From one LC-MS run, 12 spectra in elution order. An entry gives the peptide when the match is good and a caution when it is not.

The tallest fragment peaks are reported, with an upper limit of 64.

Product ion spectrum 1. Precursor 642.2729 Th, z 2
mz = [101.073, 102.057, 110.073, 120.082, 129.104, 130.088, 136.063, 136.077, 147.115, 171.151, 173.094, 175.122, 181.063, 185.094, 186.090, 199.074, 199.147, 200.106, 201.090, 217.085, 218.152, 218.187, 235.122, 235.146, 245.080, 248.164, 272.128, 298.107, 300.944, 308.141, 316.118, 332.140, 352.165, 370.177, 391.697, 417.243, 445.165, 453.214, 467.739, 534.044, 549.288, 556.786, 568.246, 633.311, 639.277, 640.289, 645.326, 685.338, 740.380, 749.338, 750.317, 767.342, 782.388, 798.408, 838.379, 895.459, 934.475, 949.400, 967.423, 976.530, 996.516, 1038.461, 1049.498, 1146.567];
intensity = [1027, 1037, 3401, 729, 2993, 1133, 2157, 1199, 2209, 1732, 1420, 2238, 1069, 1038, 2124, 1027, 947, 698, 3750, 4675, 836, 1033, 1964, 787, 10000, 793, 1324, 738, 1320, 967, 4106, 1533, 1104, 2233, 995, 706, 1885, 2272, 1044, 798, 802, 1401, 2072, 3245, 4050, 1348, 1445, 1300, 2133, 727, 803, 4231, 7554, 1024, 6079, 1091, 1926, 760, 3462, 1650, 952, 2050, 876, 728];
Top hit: DEAEAQADYDR selected as M+1
Estimated confidence: confident
Calculated mass: 1281.5109 Da | Backbone bonds with an ion: 8 of 10 | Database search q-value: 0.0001 | Observed mass: 1282.531 Da (M+1 peak)
Identified fragments: b2 245.08; y7 838.38; a2 217.09; y6 767.34; b3 316.12; y5 639.28; internal EA 201.09; y8 967.42; y3 453.21; y1 175.12; y4 568.25; y9 1038.46; b4 445.17; internal EA-CO 173.09; internal AEA 272.13; Y immonium 136.08; E immonium 102.06; Q immonium 101.07; y6-NH3 750.32; b3-H2O 298.11; y6-H2O 749.34; internal AQ 200.11

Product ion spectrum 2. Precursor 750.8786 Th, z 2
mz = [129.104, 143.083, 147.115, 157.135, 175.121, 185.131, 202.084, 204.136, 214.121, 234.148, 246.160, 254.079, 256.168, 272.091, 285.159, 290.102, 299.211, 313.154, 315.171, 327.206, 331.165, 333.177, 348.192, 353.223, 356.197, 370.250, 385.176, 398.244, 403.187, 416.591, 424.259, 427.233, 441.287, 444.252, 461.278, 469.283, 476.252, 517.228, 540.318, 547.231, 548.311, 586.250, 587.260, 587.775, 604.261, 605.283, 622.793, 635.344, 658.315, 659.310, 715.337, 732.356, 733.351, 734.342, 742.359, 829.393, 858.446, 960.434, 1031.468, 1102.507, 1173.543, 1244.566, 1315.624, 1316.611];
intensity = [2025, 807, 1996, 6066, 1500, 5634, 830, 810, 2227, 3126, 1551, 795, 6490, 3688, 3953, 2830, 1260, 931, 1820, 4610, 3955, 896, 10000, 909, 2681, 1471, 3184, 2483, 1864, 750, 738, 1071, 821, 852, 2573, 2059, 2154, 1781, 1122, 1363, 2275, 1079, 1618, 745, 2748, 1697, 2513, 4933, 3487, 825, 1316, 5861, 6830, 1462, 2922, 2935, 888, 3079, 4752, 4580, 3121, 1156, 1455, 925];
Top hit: AIAAAAAMSHESNQK selected as M+1
Estimated confidence: confident
Calculated mass: 1498.7198 Da | Backbone bonds with an ion: 10 of 14 | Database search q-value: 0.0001 | Protein's organism: Leuconostoc gasicomitatum | Observed mass: 1499.743 Da (M+1 peak)
Identified fragments: b3 256.17; a2 157.14; b2 185.13; y9 1031.47; b4 327.21; y10 1102.51; internal AAAA 285.16; y13++ 658.32; y11 1173.54; y8 960.43; y7 829.39; y6 742.36; y12++ 622.79; b5 398.24; internal AAA 214.12; y4 476.25; b6 469.28; y1-H2O 129.10; y1 147.12; a5 370.25; y13 1315.62; a4 299.21; b7 540.32; internal SN 202.08; a6 441.29; internal AA 143.08

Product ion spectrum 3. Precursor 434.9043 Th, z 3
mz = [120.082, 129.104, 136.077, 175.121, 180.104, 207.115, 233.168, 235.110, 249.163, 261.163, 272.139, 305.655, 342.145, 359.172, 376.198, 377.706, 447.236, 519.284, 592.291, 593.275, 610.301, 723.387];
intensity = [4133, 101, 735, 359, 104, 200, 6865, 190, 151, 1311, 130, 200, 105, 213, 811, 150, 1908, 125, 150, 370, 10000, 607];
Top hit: AN[Deamidated]KQELVDSVAK
Estimated confidence: doubtful
Observed mass: 1301.691 Da
Identified fragments: y5 519.28

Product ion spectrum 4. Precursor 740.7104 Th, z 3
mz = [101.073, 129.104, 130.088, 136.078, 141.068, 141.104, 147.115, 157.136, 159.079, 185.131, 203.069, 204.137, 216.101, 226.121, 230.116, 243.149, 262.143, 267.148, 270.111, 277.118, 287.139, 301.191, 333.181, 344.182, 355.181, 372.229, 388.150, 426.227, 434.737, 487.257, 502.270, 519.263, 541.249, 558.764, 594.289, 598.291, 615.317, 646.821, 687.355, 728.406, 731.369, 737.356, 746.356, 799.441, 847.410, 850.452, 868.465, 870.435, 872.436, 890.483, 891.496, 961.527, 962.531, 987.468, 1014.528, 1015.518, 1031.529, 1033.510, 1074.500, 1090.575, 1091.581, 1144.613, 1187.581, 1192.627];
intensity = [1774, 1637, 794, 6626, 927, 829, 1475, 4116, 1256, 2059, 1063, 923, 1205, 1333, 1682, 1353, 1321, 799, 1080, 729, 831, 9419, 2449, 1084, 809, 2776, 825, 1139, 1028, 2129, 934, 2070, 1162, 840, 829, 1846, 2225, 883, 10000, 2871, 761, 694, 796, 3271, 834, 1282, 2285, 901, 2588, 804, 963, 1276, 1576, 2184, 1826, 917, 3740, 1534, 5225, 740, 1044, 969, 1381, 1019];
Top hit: AINKPQDTYISDGQPAWADK selected as M+2
Estimated confidence: confident
Calculated mass: 2217.0702 Da | Backbone bonds with an ion: 11 of 19 | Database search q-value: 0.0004 | Observed mass: 2219.109 Da (M+2 peak)
Identified fragments: y6 687.36; Y immonium 136.08; y10 1074.50; a2 157.14; b9 1031.53; y8 872.44; y3 333.18; b8 868.47; y9 987.47; y4 519.26; b2 185.13; Q immonium 101.07; y1-H2O 129.10; y1 147.12; y11 1187.58; internal NK 243.15; internal PQ 226.12; y2 262.14; b8-H2O 850.45; internal PAWAD 541.25; b8-NH3++ 426.23; y6++ 344.18; internal SD 203.07; b8++ 434.74; b10 1144.61; y5-NH3++ 287.14; internal SDGQ 388.15; internal PAW 355.18; y1-NH3 130.09

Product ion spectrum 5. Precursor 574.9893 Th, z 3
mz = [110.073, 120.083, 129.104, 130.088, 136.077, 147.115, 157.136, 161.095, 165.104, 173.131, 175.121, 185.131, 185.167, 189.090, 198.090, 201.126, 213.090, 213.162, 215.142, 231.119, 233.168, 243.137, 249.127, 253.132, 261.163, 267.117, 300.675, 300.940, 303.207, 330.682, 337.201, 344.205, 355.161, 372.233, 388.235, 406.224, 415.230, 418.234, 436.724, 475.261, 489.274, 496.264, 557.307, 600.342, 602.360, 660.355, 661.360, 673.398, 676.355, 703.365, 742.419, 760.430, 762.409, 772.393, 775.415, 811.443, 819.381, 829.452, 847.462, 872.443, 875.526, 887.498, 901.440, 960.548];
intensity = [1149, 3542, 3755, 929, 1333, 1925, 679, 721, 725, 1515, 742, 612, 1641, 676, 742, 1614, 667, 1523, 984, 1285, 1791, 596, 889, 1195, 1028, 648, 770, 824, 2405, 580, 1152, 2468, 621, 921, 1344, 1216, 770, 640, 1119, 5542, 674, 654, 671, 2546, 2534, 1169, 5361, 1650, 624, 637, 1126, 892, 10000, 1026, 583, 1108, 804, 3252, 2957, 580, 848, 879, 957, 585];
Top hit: KATSTLASSITSVGDGVK selected as M+1
Estimated confidence: confident
Calculated mass: 1720.9207 Da | Backbone bonds with an ion: 11 of 17 | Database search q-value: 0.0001 | Observed mass: 1721.946 Da (M+1 peak)
Identified fragments: y8 762.41; y5 475.26; y7 661.36; y1-H2O 129.10; b9-H2O 829.45; b9 847.46; b6 602.36; y3 303.21; y1 147.12; b7 673.40; b7++ 337.20; b8-H2O 742.42; y1-NH3 130.09; b8 760.43; b9-H2O++ 415.23; b5 489.27; y4 418.23; b10 960.55

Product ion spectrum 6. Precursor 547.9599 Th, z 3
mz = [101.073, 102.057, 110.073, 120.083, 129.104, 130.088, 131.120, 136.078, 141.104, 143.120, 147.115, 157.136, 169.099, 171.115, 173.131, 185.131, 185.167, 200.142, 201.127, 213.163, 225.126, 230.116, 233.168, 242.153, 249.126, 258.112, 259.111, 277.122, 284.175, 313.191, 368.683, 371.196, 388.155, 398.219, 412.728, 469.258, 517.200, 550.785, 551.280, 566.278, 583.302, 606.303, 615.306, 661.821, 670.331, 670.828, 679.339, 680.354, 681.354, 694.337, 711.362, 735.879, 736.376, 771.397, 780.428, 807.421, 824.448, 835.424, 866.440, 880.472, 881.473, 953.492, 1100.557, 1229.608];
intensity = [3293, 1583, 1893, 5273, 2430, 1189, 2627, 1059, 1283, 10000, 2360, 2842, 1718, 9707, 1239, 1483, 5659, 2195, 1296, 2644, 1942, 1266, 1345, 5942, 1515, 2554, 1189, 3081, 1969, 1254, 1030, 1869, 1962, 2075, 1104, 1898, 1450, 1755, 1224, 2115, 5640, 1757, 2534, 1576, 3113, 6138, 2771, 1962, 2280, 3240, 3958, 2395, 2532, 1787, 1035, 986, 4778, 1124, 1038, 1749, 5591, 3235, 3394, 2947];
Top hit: VALQEFELQNANHK selected as M+1
Estimated confidence: confident
Calculated mass: 1639.8318 Da | Backbone bonds with an ion: 13 of 13 | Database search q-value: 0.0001 | Protein's organism: Leuconostoc gasicomitatum | Observed mass: 1640.858 Da (M+1 peak)
Identified fragments: a2 143.12; b2 171.12; y11-NH3++ 670.83; internal LQ 242.15; y5 583.30; F immonium 120.08; y7 824.45; y6 711.36; y9 1100.56; Q immonium 101.07; y6-NH3 694.34; y8 953.49; y11-H2O++ 670.33; internal EF 277.12; y10 1229.61; internal AL-CO 157.14; y11++ 679.34; internal QE 258.11; y10++ 615.31; y12++ isotope 736.38; y1-H2O 129.10; y12++ 735.88; y1 147.12; y5-NH3 566.28; y3 398.22; y2 284.18; y4 469.26; H immonium 110.07; internal LQE 371.20; y13++ 771.40; y10-H2O++ 606.30; y9++ 550.79; E immonium 102.06; internal EF-CO 249.13; internal AL 185.13; internal QE-CO 230.12; internal ALQ 313.19; y1-NH3 130.09; internal EF-H2O 259.11; y7++ 412.73; y7-NH3 807.42

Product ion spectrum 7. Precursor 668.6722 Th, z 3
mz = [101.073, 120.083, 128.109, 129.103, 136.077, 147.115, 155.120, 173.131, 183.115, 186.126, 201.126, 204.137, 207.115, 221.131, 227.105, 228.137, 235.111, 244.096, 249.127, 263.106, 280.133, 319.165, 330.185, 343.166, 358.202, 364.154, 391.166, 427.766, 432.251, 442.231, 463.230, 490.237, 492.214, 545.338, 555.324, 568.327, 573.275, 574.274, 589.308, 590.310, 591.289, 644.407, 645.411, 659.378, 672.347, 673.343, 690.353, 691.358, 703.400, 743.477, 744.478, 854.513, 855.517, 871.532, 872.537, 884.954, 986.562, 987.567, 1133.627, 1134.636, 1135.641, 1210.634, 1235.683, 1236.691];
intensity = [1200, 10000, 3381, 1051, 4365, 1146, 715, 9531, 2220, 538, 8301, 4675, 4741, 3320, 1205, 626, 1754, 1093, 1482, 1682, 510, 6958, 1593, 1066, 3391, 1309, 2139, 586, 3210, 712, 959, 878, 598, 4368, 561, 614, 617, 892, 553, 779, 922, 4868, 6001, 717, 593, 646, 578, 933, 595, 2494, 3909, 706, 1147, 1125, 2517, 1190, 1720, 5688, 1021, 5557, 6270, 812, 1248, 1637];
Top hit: unknown
Observed mass: 2002.995 Da

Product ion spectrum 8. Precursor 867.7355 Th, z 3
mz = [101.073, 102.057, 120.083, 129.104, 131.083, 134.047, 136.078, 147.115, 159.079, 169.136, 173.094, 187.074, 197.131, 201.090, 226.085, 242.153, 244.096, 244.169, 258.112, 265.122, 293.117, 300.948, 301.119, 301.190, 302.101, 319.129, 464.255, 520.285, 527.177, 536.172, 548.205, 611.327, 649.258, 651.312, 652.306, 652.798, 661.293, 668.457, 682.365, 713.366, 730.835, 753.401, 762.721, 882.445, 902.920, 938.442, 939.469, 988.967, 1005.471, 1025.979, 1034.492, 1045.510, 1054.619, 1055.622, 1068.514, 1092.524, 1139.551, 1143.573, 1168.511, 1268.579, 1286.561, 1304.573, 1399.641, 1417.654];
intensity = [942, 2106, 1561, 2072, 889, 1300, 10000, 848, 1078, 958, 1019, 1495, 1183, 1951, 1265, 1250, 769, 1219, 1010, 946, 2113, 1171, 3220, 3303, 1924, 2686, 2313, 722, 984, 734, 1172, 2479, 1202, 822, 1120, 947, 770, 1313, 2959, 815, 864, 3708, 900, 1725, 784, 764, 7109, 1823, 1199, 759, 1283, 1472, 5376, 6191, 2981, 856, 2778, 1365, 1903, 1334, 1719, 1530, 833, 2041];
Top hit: SAM[Oxidation]DDLKLDYYEAEGEAAFYGPK selected as M+2
Estimated confidence: confident
Calculated mass: 2598.1472 Da | Backbone bonds with an ion: 15 of 22 | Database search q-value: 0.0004 | Protein's organism: Leuconostoc gasicomitatum | Observed mass: 2600.185 Da (M+2 peak)
Identified fragments: Y immonium 136.08; y9 939.47; y7 753.40; y3 301.19; y10 1068.51; y6 682.37; y11 1139.55; y5 611.33; y4 464.26; internal YE 293.12; E immonium 102.06; y1-H2O 129.10; internal EA 201.09; y8 882.45; F immonium 120.08; internal EG 187.07; y2 244.17; b6 649.26; b9 1005.47; b2 159.08; internal EA-CO 173.09; internal AEG 258.11; internal YE-CO 265.12; a2 131.08; y1 147.12; y16-H2O++ 902.92; b5 536.17; internal KLDY 520.29

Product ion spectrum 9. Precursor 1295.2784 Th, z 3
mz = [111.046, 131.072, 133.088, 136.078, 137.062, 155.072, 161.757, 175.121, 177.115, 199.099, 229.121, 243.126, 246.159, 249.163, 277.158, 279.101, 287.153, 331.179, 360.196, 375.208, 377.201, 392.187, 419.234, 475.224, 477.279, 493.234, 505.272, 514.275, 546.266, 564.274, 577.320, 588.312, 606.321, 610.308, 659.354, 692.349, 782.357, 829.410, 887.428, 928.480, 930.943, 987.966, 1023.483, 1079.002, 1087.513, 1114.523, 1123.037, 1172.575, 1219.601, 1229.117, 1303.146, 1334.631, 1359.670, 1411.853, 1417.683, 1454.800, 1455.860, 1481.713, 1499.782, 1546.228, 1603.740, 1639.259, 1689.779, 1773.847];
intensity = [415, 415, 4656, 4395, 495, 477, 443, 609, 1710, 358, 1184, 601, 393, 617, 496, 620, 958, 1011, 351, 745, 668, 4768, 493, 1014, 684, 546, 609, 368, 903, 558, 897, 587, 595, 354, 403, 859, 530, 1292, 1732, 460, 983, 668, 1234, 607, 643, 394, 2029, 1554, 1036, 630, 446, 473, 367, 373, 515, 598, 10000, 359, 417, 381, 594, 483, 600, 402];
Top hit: IDYLTADEEDNFIVAQANSPLNDDGSFVHDTVMAR selected as M+1
Estimated confidence: confident
Calculated mass: 3881.7690 Da | Backbone bonds with an ion: 26 of 34 | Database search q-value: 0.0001 | Observed mass: 3882.813 Da (M+1 peak)
Identified fragments: b3 392.19; Y immonium 136.08; y21++ 1123.04; y16++ 887.43; y22++ 1172.58; y7 829.41; y19++ 1023.48; b2 229.12; y11 1219.60; y17++ 930.94; y5 577.32; y6 692.35; internal NFI 375.21; a4 477.28; y3 377.20; y18++ 987.97; y20++ 1087.51; y23++ 1229.12; internal DY 279.10; internal YL-CO 249.16; y1 175.12; b4 505.27; y20-NH3++ 1079.00; y31++ 1689.78; b5 606.32; y29++ 1603.74; b5-H2O 588.31; internal DYLT 493.23; y14++ 782.36; internal YL 277.16; y30++ 1639.26; y12 1334.63; y8 928.48; b6-H2O 659.35; y16 1773.85; y21-NH3++ 1114.52; y2 246.16; y28++ 1546.23; y25++ 1359.67; y27++ 1481.71; y11++ 610.31

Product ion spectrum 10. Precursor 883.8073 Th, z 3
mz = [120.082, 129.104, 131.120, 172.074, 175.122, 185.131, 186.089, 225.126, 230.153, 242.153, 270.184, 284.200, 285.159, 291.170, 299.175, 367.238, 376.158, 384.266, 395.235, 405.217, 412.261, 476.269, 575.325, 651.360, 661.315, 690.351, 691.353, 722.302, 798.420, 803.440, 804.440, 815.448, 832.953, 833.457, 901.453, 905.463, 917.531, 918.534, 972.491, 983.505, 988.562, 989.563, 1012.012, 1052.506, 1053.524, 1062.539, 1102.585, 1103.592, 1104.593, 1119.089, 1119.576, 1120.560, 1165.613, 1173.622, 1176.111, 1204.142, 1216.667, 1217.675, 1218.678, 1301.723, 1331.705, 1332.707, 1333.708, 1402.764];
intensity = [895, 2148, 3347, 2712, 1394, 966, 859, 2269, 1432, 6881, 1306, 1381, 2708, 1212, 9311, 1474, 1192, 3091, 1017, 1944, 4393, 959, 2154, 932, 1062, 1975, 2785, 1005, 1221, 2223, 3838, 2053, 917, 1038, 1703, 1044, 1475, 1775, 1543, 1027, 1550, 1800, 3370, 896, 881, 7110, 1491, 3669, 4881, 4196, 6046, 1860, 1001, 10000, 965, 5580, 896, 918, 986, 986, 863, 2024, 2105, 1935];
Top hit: IQGLITGADDYVTKPFNPLEVMAR selected as M+1
Estimated confidence: confident
Calculated mass: 2647.3680 Da | Backbone bonds with an ion: 13 of 23 | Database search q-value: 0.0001 | Observed mass: 2648.400 Da (M+1 peak)
Identified fragments: y10 1173.62; b3 299.18; y19++ 1062.54; b2 242.15; y22++ 1204.14; b4 412.26; y20++ 1119.09; y18++ 1012.01; a4 384.27; b2-NH3 225.13; y7 815.45; y12 1402.76; internal TK 230.15; y1 175.12; internal GLI 284.20; y7-NH3 798.42; y14++ isotope 833.46; y17++ 983.51; b4-NH3 395.24; y11 1301.72; y4 476.27; y11++ 651.36; y14++ 832.95; F immonium 120.08; y19-H2O++ 1053.52; internal QG 186.09

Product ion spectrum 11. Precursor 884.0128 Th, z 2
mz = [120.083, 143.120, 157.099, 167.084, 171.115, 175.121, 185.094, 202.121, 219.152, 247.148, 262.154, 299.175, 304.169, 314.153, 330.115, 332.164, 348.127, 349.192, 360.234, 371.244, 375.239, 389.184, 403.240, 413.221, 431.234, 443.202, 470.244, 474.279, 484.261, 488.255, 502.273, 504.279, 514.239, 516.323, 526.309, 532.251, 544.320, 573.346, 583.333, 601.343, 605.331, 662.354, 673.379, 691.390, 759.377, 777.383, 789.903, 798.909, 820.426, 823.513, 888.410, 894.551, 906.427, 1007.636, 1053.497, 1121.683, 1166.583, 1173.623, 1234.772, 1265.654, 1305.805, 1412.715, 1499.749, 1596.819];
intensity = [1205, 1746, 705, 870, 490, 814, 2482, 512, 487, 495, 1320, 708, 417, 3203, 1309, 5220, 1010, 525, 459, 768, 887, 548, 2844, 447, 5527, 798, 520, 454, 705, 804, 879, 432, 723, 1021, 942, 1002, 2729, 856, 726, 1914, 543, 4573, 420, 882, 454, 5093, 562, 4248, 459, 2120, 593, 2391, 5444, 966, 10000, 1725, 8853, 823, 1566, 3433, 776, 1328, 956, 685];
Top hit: EAM[Oxidation]LALNIAPIIEPVR selected as M+1
Estimated confidence: confident
Calculated mass: 1764.9808 Da | Backbone bonds with an ion: 9 of 15 | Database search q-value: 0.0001 | Protein's organism: Leuconostoc gasicomitatum | Observed mass: 1766.011 Da (M+1 peak)
Identified fragments: y8 894.55; y7 823.51; y10 1121.68; y11 1234.77; b3-H2O 330.12; b3 348.13; b5 532.25; y9 1007.64; y1 175.12; b4-H2O 443.20; y12 1305.81; y3 371.24; b5-H2O 514.24; b7 759.38

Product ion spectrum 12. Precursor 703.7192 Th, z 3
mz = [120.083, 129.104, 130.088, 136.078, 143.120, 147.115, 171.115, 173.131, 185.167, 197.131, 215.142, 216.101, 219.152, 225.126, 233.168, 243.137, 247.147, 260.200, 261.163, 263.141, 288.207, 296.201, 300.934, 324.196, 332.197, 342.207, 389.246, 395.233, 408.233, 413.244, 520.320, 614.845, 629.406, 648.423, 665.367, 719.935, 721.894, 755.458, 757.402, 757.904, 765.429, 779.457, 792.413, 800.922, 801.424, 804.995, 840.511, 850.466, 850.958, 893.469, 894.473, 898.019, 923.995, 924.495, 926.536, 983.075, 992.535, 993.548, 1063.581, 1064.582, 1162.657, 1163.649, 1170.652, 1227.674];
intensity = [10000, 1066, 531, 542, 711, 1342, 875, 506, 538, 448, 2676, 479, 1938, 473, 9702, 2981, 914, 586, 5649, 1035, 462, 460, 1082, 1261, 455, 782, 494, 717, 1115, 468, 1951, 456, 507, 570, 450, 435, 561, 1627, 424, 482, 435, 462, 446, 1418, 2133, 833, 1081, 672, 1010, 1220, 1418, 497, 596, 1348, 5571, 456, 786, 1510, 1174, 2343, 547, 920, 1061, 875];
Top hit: FLFVSANTGPFFMKPYLK selected as M+2
Estimated confidence: confident
Calculated mass: 2106.1012 Da | Backbone bonds with an ion: 12 of 17 | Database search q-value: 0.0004 | Protein's organism: Leuconostoc gasicomitatum | Observed mass: 2108.136 Da (M+2 peak)
Identified fragments: F immonium 120.08; a2 233.17; b2 261.16; y7 926.54; y14++ isotope 801.42; y4 520.32; internal FV-CO 219.15; y14++ 800.92; y16++ isotope 924.50; y1 147.12; b3 408.23; y1-H2O 129.10; y9 1170.65; internal FV 247.15; y10 1227.67; y16++ 924.00; y2 260.20; y12++ 721.89; Y immonium 136.08; y1-NH3 130.09; y13++ isotope 757.90; internal NT 216.10; y6 779.46; y14-NH3++ 792.41; y13++ 757.40

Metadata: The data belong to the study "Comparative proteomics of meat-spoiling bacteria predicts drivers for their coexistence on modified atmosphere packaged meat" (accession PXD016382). The peptides come from proteins digested with trypsin. These are HCD spectra acquired on Q Exactive HF-X.